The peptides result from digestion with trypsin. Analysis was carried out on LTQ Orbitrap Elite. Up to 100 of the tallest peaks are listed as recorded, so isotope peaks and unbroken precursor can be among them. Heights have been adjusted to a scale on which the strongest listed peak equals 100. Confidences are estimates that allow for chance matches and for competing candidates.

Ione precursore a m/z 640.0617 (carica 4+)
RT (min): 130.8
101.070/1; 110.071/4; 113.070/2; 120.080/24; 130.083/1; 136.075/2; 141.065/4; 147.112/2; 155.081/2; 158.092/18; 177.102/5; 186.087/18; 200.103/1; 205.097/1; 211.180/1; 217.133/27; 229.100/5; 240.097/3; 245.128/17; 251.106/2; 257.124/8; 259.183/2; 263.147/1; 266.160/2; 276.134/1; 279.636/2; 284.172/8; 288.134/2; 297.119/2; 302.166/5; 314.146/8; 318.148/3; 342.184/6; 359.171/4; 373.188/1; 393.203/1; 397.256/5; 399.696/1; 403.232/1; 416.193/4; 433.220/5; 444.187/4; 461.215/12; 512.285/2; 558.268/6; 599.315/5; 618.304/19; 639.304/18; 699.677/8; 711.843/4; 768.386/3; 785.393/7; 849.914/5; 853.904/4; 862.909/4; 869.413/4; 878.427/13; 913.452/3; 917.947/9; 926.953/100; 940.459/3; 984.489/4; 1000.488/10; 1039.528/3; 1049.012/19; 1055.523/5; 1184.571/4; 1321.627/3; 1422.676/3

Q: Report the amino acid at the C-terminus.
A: It is lysine (K).

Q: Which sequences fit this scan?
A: NAAGFPFPGYLTHEAAQWSDIHK
Confidence in the match: very strong

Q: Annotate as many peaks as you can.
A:
mz,ion
147.112,y1
284.172,y2
397.256,y3
512.285,y4
599.315,y5
785.393,y6
393.203,y6++
913.452,y7
984.489,y8
1055.523,y9
1184.571,y10
1321.627,y11
1422.676,y12
711.843,y12++
768.386,y13++
849.914,y14++
878.427,y15++
926.953,y16++
618.304,y16+++
1000.488,y17++
1049.012,y18++
699.677,y18+++
186.087,b2
257.124,b3
314.146,b4
461.215,b5
558.268,b6
266.160,y2-H2O
869.413,y15-H2O++
917.947,y16-H2O++
240.097,b3-NH3
297.119,b4-NH3
444.187,b5-NH3
158.092,a2
433.220,a5
155.081,int. PG
177.102,int. GF-CO
200.103,int. AQ
205.097,int. GF
217.133,int. FP-CO
245.128,int. FP
276.134,int. AGF
318.148,int. PGY
342.184,int. PFP
373.188,int. AGFP
101.070,Imm-Q
110.071,Imm-H
120.080,Imm-F
136.075,Imm-Y

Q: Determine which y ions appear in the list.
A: y1, y2, y3, y4, y5, y6, y7, y8, y9, y10, y11, y12, y13, y14, y15, y16, y17 and y18.

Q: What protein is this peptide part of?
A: Apyrase-2 (apy-2, G4WZX8), residues 221 to 243.